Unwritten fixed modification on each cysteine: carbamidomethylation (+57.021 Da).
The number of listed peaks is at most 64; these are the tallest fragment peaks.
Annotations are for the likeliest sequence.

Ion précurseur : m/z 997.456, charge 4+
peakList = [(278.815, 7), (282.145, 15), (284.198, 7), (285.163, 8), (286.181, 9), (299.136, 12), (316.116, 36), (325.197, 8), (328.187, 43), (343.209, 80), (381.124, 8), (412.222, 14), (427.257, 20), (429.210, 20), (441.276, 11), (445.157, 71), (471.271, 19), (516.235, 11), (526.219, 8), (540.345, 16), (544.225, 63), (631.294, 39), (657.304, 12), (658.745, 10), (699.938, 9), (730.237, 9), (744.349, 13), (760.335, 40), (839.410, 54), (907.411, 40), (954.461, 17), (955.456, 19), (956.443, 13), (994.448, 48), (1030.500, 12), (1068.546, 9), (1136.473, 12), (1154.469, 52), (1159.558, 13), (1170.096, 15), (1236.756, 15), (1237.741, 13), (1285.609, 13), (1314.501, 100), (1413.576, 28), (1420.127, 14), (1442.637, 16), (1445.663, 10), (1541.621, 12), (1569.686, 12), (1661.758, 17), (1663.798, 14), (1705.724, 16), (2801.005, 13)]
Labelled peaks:
- y(3) +PAR, 343.209
- y(4) +Q, 471.271
- y(5) +C, 631.294
- y(6) +E, 760.335
- y(7) +F, 907.411
- y(8) +S, 994.448
- y(9) +C, 1154.469
- y(10) +C, 1314.501
- y(11) +V, 1413.576
- y(12) +Q, 1541.621
- b(3) +DAE, 316.116
- b(4) +E, 445.157
- b(5) +V, 544.225
- b(6) +I, 657.304
- b(7) +S, 744.349
- y(3)-18, 325.197
- y(9)-18, 1136.473
- y(24)-17(2+), 1442.637
- b(5)-18, 526.219
- a(5), 516.235
First choice: DAEEVISQTIDTIADM(ox)IKNNVEQVCCSFECQPAR, probability 90%
PTMs: oxidation on M16
Chemical formula: C163H264N46O62S4
Monoisotopic mass: 3985.7802 Da
Bond coverage: 15 of 33
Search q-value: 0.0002
Order not fixed by the main ion series: D1-E3, Q8-E22, P32-R34

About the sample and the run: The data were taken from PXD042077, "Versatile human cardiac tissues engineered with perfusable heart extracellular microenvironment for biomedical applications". Sampled organism(s): Sus scrofa domesticus. Digestion: trypsin. Tandem mass spectra were obtained on Q Exactive HF by means of HCD fragmentation.